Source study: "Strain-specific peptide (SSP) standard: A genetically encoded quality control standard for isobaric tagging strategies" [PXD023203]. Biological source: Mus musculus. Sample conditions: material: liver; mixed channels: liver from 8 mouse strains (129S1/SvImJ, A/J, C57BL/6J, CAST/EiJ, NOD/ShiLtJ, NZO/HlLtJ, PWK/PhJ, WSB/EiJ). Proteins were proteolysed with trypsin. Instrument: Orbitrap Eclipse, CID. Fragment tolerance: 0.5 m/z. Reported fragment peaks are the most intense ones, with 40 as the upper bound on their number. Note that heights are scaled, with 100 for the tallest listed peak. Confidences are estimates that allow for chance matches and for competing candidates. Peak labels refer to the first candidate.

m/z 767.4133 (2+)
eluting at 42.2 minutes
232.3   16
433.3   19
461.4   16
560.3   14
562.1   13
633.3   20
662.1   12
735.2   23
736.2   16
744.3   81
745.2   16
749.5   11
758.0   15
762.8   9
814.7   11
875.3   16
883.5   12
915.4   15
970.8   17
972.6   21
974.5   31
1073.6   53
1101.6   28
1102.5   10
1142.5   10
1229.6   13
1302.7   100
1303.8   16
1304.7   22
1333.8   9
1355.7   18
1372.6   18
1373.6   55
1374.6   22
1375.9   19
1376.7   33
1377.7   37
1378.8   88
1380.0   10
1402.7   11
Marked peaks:
232.3 → y2
433.3 → b1
461.4 → y5
560.3 → y6
633.3 → b3
744.3 → b4-H2O
875.3 → b5
883.5 → y9-H2O
972.6 → y10
974.5 → b6
1073.6 → b7
1101.6 → y11
1102.5 → y11 13C
1302.7 → b10
1303.8 → b10 13C
Call: (+304.21)-QEAT(+27.99)LVVGGDGR
Estimated confidence: 90%
PTMs: a TMTpro tag on the N-terminus and formylation on T4
Elemental formula: C58[13C]7H109N17[15N]2O23
Calculated mass: 1532.8119 Da
Precursor error: +0.1 ppm
Share of listed intensity explained: 46%
Measured neutral mass: 1532.812 Da
Order not shown by the fragments: T4-L5, G8-D10, G11-R12